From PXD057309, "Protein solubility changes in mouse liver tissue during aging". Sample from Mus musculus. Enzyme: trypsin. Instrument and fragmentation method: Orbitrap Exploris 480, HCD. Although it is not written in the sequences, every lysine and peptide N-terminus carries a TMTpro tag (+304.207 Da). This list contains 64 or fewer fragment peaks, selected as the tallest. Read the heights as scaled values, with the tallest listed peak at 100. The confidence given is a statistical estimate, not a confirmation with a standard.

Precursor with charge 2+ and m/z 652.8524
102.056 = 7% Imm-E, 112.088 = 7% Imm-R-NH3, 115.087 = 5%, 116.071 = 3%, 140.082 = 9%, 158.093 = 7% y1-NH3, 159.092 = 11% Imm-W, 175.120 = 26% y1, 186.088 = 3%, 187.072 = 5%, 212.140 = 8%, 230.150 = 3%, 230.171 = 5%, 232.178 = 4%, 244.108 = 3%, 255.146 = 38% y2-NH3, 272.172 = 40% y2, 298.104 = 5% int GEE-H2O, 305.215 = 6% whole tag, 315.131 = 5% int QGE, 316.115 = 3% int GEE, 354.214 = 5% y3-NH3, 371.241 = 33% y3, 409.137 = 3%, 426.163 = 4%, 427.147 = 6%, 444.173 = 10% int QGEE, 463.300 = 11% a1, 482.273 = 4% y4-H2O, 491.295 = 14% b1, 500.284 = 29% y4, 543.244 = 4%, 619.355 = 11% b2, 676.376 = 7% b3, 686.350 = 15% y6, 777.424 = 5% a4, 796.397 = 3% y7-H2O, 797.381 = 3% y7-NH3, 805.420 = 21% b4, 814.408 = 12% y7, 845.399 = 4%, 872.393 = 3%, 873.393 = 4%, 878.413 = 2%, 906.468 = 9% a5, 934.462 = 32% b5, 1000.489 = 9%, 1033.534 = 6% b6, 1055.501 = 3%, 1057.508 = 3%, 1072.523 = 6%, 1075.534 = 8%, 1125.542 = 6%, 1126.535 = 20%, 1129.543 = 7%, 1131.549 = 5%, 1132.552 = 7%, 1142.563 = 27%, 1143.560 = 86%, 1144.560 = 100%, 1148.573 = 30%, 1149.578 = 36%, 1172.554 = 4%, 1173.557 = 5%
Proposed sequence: WQGEEVPR
Confidence: secure, 99%
Modifications: only the fixed ones
Formula: C52[13C]7H90N14[15N]2O17
Mass error: +4.4 ppm
Share of listed intensity explained: 47%
From protein: LIM domain and actin-binding protein 1 (Lima1, Q9ERG0)
Protein positions: 652-659
Organism: Mus musculus
Neutral mass: 1303.690 Da
Order taken from the database: none